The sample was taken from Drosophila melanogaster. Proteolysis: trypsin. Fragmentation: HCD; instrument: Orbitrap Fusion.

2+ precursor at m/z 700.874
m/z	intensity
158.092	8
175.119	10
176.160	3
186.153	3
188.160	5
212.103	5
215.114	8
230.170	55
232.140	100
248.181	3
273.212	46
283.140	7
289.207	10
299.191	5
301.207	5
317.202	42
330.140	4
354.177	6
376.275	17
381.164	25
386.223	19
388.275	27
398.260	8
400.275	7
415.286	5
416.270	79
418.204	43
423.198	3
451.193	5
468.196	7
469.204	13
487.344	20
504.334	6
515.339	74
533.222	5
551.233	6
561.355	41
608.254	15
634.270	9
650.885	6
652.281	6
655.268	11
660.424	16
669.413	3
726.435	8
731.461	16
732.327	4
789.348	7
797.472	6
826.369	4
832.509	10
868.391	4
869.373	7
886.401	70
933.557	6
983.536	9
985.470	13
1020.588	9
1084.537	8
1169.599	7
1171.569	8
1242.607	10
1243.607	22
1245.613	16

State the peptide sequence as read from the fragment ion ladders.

Since the precursor at m/z 700.874 has charge 2+, its neutral mass is 1399.733 Da.

y series read C-terminus first; origin at water plus a proton (19.018):
y1 175.119: +156.101 = R
y2 232.140: +57.021 = G
y ion 418.204: +186.064 = a gap consistent with W, or A + D, or E + G
y ion 732.327: +314.123 = a gap consistent with Q + W
y ion 789.348: +57.021 = G
y ion 886.401: +97.053 = P
y ion 985.470: +99.069 = V
y ion 1084.537: +99.067 = V
Subtracting the last y ion from MH+: 316.20 = S with the terminal +229.16

Take a proton (1.007) as the start and read the b series from the N-terminus:
b1 317.202: +316.195 = S with the terminal +229.16
b2 416.270: +99.068 = V
b3 515.339: +99.069 = V
b5 669.413: +154.074 = a gap consistent with G + P
b6 726.435: +57.022 = G
b7 797.472: +71.037 = A
b ion 983.536: +186.064 = a gap consistent with W, or A + D, or E + G
b ion 1169.599: +186.063 = a gap consistent with W, or A + D, or E + G
From the end of the b ladder to the whole peptide (MH+, less water): 213.13 = a gap consistent with G + R, or N + V

From these steps alone: [TMT6plex]-SVVPGGA[186.064][186.063]GR.

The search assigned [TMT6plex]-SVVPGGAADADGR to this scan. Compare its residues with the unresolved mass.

- AD: calculated 186.064, observed 186.064
- AD: calculated 186.064, observed 186.063
Peptide mass: 1399.726 Da (calculated).

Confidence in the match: near certain, 99%
Peaks accounted for:
- y1-NH3, 158.092
- y1, 175.119
- int(PGG), 212.103
- y2-NH3, 215.114
- tag ion, 230.170
- y2, 232.140
- int(PGGA), 283.140
- a1, 289.207
- b1, 317.202
- y3-NH3, 330.140
- int(PGGAA), 354.177
- a2, 388.275
- b2-H2O, 398.260
- b2, 416.270
- y4, 418.204
- int(PGGAAD), 469.204
- a3, 487.344
- b3, 515.339
- b5, 669.413
- b6, 726.435
- y8, 732.327
- y9, 789.348
- b7, 797.472
- y10-H2O, 868.391
- y10-NH3, 869.373
- y10, 886.401
- b9, 983.536
- y11, 985.470
- y12, 1084.537
- b11, 1169.599